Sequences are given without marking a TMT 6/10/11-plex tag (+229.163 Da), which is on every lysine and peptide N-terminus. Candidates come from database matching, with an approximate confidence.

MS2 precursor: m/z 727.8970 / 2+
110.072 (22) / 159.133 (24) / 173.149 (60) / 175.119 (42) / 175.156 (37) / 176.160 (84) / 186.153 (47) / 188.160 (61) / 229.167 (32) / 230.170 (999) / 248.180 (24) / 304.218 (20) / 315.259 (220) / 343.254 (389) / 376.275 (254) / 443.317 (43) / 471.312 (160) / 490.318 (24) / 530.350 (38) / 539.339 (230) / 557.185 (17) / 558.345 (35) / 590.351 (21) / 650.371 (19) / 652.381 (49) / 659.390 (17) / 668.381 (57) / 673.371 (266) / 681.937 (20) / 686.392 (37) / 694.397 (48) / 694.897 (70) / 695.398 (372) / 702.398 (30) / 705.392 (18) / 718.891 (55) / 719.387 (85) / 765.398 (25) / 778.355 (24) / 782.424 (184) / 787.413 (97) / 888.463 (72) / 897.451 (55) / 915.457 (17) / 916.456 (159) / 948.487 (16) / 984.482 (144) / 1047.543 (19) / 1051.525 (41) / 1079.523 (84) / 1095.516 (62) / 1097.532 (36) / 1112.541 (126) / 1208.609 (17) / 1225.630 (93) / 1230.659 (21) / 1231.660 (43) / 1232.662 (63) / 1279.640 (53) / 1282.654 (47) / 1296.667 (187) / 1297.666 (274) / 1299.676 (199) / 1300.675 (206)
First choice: LQSDNEYK
Estimated probability: 99%
Molecular formula: C58[13C]8H105N13[15N]2O21; Share of listed intensity explained: 61%; Bonds covered: 7 of 7; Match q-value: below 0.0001; Neutral mass: 1453.779 Da; Order taken from the database: none
Ions assigned:
376.275: y1
539.339: y2
668.381: y3
782.424: y4
897.451: y5
984.482: y6
1112.541: y7
343.254: b1
471.312: b2
558.345: b3
673.371: b4
787.413: b5
916.456: b6
1079.523: b7
650.371: y3-H2O
765.398: y4-NH3
1095.516: y7-NH3
315.259: a1
443.317: a2
530.350: a3
888.463: a6
1051.525: a7
718.891: precursor-H2O 2+
719.387: precursor-NH3 2+
230.170: whole tag

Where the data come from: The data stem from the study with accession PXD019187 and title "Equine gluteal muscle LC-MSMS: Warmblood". Source organism: Equus caballus. Proteins were cut into peptides with trypsin. The mass spectrometer was Q Exactive HF.